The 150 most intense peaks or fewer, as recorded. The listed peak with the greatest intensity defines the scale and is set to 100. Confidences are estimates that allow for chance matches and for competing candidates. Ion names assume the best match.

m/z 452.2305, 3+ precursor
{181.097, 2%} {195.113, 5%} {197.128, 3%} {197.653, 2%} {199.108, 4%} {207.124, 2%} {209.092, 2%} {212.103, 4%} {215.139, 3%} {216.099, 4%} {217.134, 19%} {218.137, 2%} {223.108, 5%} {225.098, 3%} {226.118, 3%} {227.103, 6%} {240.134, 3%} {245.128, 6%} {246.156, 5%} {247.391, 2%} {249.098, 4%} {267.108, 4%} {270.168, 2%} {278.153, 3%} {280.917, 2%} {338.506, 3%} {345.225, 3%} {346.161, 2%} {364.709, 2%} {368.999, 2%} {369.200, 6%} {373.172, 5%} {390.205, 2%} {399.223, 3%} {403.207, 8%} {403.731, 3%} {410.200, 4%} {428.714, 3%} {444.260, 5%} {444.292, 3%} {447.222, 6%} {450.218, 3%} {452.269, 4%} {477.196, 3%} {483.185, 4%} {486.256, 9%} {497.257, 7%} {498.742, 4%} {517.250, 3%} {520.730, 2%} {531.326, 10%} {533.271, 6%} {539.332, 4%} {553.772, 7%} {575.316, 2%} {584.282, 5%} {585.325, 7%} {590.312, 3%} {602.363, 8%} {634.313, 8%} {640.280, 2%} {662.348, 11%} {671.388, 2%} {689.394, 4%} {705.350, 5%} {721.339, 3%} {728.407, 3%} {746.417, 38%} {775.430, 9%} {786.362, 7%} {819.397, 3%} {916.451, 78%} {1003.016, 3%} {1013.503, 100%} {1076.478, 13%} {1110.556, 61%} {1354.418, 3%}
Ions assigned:
369.200	y3 +GHR
497.257	y4 +Q
634.313	y5 +H
705.350	y6 +A
819.397	y7 +N
410.200	y7²⁺
916.451	y8 +P
1013.503	y9 +P
338.506	y9³⁺
1110.556	y10 +P
403.207	y11³⁺ +P
245.128	b2 +FP
450.218	y8-NH3²⁺
498.742	y9-NH3²⁺
217.134	a2
195.113	PP internal
212.103	PN internal
517.250	PPNAH internal
218.137	a2 isotope
Candidate sequences:
#1 FPPPPNAHQGHR (0.99)
PTMs: none
Calculated monoisotopic mass: 1353.6691 Da
Mass error: +0.5 ppm
Share of listed intensity explained: 55%
Bonds covered: 9 of 11
From protein: Protein SSD1 (SSD1, P24276)
Taxon: Saccharomyces cerevisiae
Neutral mass: 1353.670 Da

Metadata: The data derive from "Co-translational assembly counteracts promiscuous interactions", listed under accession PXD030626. The biological source of the sample is Saccharomyces cerevisiae. Experimental condition: material: affinity pull-down eluate. Digestion protease: trypsin. The instrument used was Orbitrap Fusion Lumos. Fragment peaks have been charge-reduced to 1+ wherever their charge could be determined.